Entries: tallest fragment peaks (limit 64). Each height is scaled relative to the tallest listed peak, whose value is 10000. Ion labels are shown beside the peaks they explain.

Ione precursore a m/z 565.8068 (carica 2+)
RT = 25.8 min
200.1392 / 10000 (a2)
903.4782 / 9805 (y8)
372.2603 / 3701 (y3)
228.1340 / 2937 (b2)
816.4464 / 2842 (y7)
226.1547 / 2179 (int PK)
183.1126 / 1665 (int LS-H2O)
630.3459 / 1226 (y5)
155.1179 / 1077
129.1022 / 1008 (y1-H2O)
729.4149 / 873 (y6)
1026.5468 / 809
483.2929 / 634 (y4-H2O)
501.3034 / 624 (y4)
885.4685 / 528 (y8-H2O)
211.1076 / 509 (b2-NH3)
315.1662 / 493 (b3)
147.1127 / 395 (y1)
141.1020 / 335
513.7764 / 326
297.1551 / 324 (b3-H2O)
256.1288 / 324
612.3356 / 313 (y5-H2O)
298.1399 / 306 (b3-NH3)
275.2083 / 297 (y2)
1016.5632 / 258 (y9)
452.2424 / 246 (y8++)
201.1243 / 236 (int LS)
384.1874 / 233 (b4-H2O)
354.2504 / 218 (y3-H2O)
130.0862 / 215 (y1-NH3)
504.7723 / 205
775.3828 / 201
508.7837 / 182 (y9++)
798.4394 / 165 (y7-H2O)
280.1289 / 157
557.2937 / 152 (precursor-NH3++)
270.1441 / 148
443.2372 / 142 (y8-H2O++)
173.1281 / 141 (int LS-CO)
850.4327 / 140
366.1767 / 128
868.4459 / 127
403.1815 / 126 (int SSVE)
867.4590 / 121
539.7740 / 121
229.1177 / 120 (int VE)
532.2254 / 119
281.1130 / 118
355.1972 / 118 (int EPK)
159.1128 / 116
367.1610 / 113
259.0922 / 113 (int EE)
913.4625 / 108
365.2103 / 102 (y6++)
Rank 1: NLSSVEEPKK (0.99)
Molecular formula: C48H83N13O18 | Calculated monoisotopic mass: 1129.5979 Da | Share of listed intensity explained: 90% | Bond coverage: 9 of 9 | Residues the ladder does not order: none

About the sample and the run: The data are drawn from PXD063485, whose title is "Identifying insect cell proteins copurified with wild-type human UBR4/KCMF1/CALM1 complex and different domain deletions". Taxonomy: Trichoplusia ni. Sample details: strain: High Five cells; material: purified recombinant human UBR4/KCMF1/CALM1 complex with copurified insect proteins; extract: HisTrap affinity and size-exclusion purification. Enzyme: trypsin. Instrument used: Orbitrap Exploris 480. Fragmentation used: HCD.